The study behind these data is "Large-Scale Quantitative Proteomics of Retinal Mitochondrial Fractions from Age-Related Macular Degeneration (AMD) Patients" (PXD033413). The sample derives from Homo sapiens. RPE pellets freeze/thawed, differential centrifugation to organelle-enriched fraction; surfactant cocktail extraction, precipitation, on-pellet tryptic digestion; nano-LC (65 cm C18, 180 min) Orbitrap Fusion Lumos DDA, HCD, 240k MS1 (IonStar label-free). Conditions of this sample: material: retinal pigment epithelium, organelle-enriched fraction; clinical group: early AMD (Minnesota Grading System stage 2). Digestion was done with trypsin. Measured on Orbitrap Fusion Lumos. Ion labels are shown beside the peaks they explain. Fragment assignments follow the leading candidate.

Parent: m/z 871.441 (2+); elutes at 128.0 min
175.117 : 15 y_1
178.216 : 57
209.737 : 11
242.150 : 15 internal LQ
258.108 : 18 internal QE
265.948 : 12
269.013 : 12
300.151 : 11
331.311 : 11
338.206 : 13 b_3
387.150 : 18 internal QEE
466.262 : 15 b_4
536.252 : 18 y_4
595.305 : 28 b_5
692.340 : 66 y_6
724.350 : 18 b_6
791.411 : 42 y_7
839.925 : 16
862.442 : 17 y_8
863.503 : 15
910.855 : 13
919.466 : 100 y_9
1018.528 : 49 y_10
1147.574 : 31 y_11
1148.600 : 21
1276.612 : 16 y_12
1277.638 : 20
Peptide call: [Gln->pyro-Glu]-QLLQEEVGAVGVETMR
Certainty: high
Mods: cyclisation to pyroglutamate on the N-terminus; Monoisotopic mass: 1740.8716 Da; Share of listed intensity explained: 71%; Bond coverage: 10 of 15; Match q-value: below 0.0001; Source protein: Probable D-lactate dehydrogenase, mitochondrial (LDHD, Q86WU2); Location: 474-489; Species: Homo sapiens; Neutral mass: 1740.867 Da; Stretches of unproven order: Q1-L3, G11-V12, E13-M15